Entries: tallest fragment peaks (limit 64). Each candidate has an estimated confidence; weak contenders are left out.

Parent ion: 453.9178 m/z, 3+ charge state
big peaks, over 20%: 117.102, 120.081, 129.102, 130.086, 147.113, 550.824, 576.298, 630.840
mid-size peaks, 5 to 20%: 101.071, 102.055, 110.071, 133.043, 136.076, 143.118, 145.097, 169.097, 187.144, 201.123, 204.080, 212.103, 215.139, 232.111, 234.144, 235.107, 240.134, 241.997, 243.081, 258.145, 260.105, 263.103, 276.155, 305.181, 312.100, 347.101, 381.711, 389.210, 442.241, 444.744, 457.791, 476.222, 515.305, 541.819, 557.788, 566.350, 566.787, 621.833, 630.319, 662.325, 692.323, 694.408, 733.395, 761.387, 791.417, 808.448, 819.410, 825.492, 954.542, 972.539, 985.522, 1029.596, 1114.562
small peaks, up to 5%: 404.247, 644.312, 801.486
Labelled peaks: 147.113 y1+ | 276.155 y2+ | 404.247 y3+ | 801.486 y7+ | 457.791 y8++ | 1029.596 y9+ | 515.305 y9++ | 550.824 y10++ | 630.840 y11++ | 260.105 b2+ | 129.102 y1-H2O+ | 130.086 y1-NH3+ | 258.145 y2-H2O+ | 541.819 y10-H2O++ | 621.833 y11-H2O++ | 232.111 a2+ | 347.101 C(cam)AD internal | 102.055 imm E | 133.043 imm C(cam)
Ranked matches:
* VC(cam)ADLIRGAKEK (confidence 99%)
Modifications: carbamidomethylation on C2
Chemical formula: C57H102N18O18S
Backbone bonds with an ion: 8 of 11
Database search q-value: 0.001
Protein: Small ribosomal subunit protein uS10 (RPS20, P60866)
Order not shown by the fragments: I6-A9

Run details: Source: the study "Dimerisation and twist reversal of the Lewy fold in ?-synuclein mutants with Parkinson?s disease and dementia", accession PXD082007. The sample analysed here came from Homo sapiens. Experimental condition: material: brain; extract: sarkosyl-insoluble fraction; method: label-free LC-MS/MS, Q Exactive Plus. Digestion was done with trypsin. Fragmentation was done with HCD.